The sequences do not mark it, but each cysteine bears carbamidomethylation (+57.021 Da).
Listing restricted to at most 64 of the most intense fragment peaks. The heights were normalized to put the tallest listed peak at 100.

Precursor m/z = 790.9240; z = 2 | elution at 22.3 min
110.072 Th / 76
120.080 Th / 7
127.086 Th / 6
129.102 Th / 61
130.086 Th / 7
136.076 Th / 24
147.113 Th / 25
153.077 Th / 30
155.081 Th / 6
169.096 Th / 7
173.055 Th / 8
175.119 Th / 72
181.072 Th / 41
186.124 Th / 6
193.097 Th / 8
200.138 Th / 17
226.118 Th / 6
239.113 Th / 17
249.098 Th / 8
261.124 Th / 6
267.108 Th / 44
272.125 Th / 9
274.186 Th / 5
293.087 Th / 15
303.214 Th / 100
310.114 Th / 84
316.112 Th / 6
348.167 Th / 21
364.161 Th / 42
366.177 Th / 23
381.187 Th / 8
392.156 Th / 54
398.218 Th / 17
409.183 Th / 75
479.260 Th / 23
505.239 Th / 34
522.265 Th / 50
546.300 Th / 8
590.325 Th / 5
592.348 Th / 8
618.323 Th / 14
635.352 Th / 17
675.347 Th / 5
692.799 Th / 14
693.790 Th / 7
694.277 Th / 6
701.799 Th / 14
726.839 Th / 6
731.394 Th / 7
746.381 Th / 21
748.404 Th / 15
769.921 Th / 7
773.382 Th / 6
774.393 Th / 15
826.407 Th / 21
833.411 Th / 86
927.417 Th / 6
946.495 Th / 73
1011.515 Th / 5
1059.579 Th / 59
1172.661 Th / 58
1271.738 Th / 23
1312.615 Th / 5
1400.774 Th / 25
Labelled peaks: y(1) +R at 175.119, y(2) +K at 303.214, y(4) +QD at 546.300, y(5) +E at 675.347, y(6) +A at 746.381, y(7) +S at 833.411, y(8) +I at 946.495, y(9) +L at 1059.579, y(10) +L at 1172.661, y(11) +V at 1271.738, y(12) +E at 1400.774, b(1) +[Carbamyl]-H at 181.072, b(2) +E at 310.114, b(3) +V at 409.183, b(4) +L at 522.265, b(5) +L at 635.352, a(1) at 153.077, a(3) at 381.187, Imm-H at 110.072
Leading candidate: [Carbamyl]-HEVLLISAEQDKR (0.99)
Modifications: carbamylation on the N-terminus
Elemental formula: C67H113N21O23
Calculated monoisotopic mass: 1579.8318 Da
Error: +1.0 ppm
Explained intensity: 58%
Bonds covered: 11 of 12
Protein match: Vigilin (HDLBP, Q00341)
Position in protein: 210-222
Organism: Homo sapiens
Measured neutral mass: 1579.833 Da

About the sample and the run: The sample comes from Homo sapiens. Sample conditions: material: lung tissue; clinical group: lung squamous cell carcinoma tumor; method: label-free LC-MS/MS, Q Exactive, basic reversed-phase fractionation; fraction: bRPLC fraction 10. Enzymatic digestion was performed using trypsin. Fragmentation type: HCD.